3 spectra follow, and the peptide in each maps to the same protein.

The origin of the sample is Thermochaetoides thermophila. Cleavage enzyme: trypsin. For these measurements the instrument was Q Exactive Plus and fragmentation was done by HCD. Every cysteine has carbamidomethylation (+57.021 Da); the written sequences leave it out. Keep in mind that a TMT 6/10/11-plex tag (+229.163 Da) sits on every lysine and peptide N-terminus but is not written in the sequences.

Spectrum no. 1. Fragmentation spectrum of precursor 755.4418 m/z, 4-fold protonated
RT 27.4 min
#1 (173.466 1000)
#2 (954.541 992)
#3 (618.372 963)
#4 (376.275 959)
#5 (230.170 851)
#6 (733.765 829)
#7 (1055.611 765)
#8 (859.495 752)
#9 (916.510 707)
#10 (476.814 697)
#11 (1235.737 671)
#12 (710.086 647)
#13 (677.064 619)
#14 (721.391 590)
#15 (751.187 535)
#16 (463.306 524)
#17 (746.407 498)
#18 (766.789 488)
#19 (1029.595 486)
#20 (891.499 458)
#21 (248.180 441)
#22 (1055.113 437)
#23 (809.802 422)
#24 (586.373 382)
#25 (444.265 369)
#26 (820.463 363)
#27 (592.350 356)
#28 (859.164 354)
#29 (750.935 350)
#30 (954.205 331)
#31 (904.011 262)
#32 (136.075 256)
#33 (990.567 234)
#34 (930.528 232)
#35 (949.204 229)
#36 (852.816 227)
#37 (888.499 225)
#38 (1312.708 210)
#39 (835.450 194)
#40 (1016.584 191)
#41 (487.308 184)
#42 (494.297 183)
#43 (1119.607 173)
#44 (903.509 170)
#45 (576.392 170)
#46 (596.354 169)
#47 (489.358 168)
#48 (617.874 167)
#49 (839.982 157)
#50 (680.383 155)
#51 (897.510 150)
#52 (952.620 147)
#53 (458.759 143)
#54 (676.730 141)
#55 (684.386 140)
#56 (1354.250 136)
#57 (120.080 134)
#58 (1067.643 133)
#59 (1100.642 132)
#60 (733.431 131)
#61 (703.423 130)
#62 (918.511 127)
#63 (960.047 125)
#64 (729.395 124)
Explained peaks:
376.275,y1+ +K
463.306,y2+ +S
592.350,y3+ +E
721.391,y4+ +E
820.463,y5+ +V
891.499,y6+ +A
990.567,y7+ +V
1119.607,y8+ +E
960.047,y13++
1016.584,y14++ +L
859.164,y17+++ +GKE
897.510,y18+++ +D
444.265,b2+ +VD
494.297,b5++ +GKE
596.354,b10+++
677.064,b12+++ +IE
710.086,b13+++ +V
733.765,b14+++ +A
766.789,b15+++ +V
809.802,b16+++ +E
852.816,b17+++ +E
1055.611,b13-H2O++
750.935,precursor-H2O++++
751.187,precursor-NH3++++
487.308,int KE
230.170,intact tag
859.495,y17+++ 13C
Match: VDGKELEEAKIEVAVEESK (99%)

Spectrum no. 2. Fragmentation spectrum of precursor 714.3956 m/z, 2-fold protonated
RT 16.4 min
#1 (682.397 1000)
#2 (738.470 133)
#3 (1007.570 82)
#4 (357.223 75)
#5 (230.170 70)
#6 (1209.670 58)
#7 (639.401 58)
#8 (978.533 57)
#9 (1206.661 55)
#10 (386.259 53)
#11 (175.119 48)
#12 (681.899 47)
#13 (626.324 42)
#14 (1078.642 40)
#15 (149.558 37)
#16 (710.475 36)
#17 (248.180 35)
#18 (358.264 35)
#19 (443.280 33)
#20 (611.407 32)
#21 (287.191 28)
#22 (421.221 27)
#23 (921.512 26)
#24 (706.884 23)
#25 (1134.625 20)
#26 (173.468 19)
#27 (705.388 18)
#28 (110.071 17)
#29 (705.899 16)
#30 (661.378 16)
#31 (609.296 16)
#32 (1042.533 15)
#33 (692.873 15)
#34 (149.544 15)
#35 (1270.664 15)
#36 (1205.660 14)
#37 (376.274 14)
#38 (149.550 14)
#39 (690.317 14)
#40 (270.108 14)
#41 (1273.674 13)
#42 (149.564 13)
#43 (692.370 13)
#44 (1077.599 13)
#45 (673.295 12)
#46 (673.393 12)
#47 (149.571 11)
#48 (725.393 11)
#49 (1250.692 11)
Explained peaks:
175.119,y1+ +R
421.221,y3+ +VM[Oxidation]
690.317,y6+ +PGD
1042.533,y10+
287.191,b1+ +G
386.259,b2+ +V
443.280,b3+ +G
639.401,b5+ +PV
738.470,b6+ +V
1007.570,b9+ +PGD
357.223,y3-CH4SO+
626.324,y6-CH4SO+
673.295,y6-NH3+
725.393,y7-CH4SO+
921.512,y9-CH4SO+
978.533,y10-CH4SO+
1077.599,y11-CH4SO+
358.264,a2+
611.407,a5+
710.475,a6+
682.397,precursor-CH4SO++
705.388,precursor-H2O++
270.108,int PGD
230.170,intact tag
Match: GVGPVVPGDVM[Oxidation]R (99%)

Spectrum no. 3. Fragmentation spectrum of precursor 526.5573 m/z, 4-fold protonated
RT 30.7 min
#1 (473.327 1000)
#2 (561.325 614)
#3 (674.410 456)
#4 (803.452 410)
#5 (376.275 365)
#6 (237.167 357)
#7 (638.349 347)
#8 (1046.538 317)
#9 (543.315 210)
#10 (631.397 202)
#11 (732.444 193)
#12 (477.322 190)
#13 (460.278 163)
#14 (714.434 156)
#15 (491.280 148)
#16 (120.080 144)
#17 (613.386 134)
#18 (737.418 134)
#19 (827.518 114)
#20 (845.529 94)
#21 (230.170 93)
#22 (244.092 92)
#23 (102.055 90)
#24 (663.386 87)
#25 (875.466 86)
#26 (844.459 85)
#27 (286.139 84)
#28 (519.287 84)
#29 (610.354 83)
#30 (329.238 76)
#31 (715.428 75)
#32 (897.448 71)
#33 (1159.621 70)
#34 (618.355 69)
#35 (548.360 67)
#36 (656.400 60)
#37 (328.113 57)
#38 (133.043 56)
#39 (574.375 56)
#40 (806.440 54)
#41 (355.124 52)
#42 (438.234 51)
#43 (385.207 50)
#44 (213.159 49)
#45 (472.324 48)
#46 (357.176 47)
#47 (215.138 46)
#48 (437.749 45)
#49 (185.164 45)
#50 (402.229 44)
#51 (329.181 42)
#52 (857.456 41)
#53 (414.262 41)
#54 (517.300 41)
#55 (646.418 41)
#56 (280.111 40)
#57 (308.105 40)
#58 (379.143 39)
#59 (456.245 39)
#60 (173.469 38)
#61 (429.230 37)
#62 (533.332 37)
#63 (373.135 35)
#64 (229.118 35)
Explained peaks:
376.275,y1+ +K
473.327,y2+ +P
237.167,y2++
574.375,y3+ +T
631.397,y4+ +G
732.444,y5+ +T
845.529,y6+ +L
329.238,b1+ +V
460.278,b2+ +M
561.325,b3+ +T
674.410,b4+ +L
803.452,b5+ +E
1046.538,b8+ +AGD
1159.621,b9+ +I
613.386,y4-H2O+
714.434,y5-H2O+
827.518,y6-H2O+
414.262,y6-H2O++
543.315,b3-H2O+
656.400,b4-H2O+
533.332,a3+
646.418,a4+
185.164,int IV-CO
213.159,int IV
215.138,int TL
229.118,int DI
244.092,int AGD
286.139,int GDI
357.176,int AGDI
373.135,int EAGD
385.207,int GDIV
102.055,imm(E)
230.170,intact tag
Match: VMTLEAGDIVLTGTPK (99%)
Further peaks fit a co-eluting peptide: GFGFVCFANPDDATK, charge 4, m/z 526.77; its peaks: y2+ 477.322, b3+ 491.280, y3+ 548.360, b4+ 638.349, y4+ 663.386, b5+ 737.418, y6+ 875.466, b6+ 897.448

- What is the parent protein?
  Fumarylacetoacetase-like C-terminal domain-containing protein (CTHT_0056680, G0SCC0, Chaetomium thermophilum).

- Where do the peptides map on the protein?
  VMTLEAGDIVLTGTPK (184-199), GVGPVVPGDVMR (200-211), VDGKELEEAKIEVAVEESK (216-234).

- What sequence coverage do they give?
  47 out of 242 residues (19%).